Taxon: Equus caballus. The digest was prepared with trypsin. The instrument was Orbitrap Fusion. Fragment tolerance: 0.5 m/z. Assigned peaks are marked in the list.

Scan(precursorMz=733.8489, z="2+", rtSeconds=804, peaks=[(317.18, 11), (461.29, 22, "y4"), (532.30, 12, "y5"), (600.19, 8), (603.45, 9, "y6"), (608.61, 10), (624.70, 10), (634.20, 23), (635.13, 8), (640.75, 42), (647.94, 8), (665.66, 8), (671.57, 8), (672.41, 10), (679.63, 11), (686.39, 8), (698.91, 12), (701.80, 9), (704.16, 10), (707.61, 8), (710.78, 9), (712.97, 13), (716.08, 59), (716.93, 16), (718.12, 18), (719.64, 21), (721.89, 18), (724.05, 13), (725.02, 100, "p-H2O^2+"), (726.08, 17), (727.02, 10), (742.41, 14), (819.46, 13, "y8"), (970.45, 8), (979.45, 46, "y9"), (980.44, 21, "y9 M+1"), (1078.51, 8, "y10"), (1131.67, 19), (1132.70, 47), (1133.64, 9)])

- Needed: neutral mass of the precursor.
  (m/z − 1.00728) × 2 = 1465.683 Da.

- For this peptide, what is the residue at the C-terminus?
  Arginine, R.

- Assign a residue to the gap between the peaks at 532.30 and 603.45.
  It works out to 71.15, which fits alanine (A) (residue mass 71.04).

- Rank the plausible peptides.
  LSTSVC(+57.02)TDAAGQTR
Probability correct: 99%